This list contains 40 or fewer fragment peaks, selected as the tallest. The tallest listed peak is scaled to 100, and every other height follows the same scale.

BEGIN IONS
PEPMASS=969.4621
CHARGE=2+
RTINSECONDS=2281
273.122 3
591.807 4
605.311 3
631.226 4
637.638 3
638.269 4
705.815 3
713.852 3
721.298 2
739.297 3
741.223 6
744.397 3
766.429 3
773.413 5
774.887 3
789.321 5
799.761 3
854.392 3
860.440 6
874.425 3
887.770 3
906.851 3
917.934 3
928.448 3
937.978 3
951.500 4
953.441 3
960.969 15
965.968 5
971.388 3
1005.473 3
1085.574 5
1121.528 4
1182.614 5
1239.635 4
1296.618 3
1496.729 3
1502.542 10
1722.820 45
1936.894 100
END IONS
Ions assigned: y7 at 773.413 | y8 at 860.440 | y10 at 1085.574 | y11 at 1182.614 | y11²⁺ at 591.807 | y12 at 1239.635 | y14 at 1496.729 | y16 at 1722.820 | b7-NH3 at 739.297 | prec-NH3²⁺ at 960.969
Proposed sequence: SQPEEQGPPQSPASETIR [90%]
Modifications: none
Formula: C80H128N24O32
Error: -1.5 ppm
Intensity explained: 32%
Species: Homo sapiens
Observed mass: 1936.910 Da
Stretches of unproven order: S1-Q2, P3-E4, E5-Q6, P9-Q10, P12-R18

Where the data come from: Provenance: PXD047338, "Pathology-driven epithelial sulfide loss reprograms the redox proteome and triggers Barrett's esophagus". Species sampled: Homo sapiens. Recorded for this sample: material: esophageal biopsy. The peptides result from digestion with trypsin. The experiment used timsTOF Pro 2 as its mass spectrometer.